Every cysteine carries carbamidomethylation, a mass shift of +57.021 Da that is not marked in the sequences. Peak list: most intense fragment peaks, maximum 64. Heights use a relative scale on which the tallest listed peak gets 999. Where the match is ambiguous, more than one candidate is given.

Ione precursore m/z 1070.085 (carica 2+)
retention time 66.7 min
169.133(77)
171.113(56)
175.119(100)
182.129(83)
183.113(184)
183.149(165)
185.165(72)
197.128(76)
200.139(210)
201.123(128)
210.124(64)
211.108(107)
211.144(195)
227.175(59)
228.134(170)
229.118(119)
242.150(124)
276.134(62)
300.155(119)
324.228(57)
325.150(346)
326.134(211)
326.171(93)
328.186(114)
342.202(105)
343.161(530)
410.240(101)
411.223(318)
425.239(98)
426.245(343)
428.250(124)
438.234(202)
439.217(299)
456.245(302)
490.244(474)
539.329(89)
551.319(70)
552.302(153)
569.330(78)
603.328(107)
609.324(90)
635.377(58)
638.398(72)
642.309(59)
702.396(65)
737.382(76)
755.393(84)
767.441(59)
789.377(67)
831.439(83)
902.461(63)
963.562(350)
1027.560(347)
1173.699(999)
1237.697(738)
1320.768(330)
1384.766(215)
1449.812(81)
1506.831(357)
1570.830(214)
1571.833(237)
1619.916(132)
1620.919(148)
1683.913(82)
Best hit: QVDILGEFPLPVEVIPM[Oxidation]AR
ID confidence: 99%
Modified residues: oxidation on M17; Intensity explained: 90%; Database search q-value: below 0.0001; From protein: Ribose-5-phosphate isomerase A (rpiA, B6EKP6); Species: Aliivibrio salmonicida
Peaks accounted for: 175.119: y1, 490.244: y4, 603.328: y5, 702.396: y6, 831.439: y7, 1027.560: y9, 1237.697: y11, 1384.766: y12, 1570.830: y14, 1683.913: y15, 228.134: b2, 343.161: b3, 456.245: b4, 569.330: b5, 755.393: b7, 902.461: b8, 426.245: y4-CH4SO, 539.329: y5-CH4SO, 638.398: y6-CH4SO, 767.441: y7-CH4SO, 963.562: y9-CH4SO, 1173.699: y11-CH4SO, 1320.768: y12-CH4SO, 1449.812: y13-CH4SO, 1506.831: y14-CH4SO, 1619.916: y15-CH4SO, 210.124: b2-H2O, 211.108: b2-NH3, 325.150: b3-H2O, 326.134: b3-NH3, 438.234: b4-H2O, 439.217: b4-NH3, 551.319: b5-H2O, 552.302: b5-NH3, 609.324: b6-NH3, 737.382: b7-H2O, 200.139: a2, 428.250: a4, 169.133: internal PV-CO, 171.113: internal LG, 183.149: internal PL-CO, 197.128: internal PV, 201.123: internal DI-CO, 211.144: internal PL, 227.175: internal IL, 229.118: internal DI, 300.155: internal LGE, 326.171: internal PVE, 328.186: internal VDI, 342.202: internal DIL, 425.239: internal PVEV, 635.377: internal PLPVEV, 1571.833: y14 isotope, 1620.919: y15-CH4SO isotope

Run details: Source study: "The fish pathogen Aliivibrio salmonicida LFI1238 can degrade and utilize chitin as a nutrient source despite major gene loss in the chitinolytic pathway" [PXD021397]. Sample from Aliivibrio salmonicida LFI1238. Sample details: strain: LFI1238; medium: minimal medium with 1% beta-chitin as sole carbon source; time: mid-exponential phase. The proteins were cleaved with trypsin. Precursors were fragmented using HCD; instrument: Q Exactive.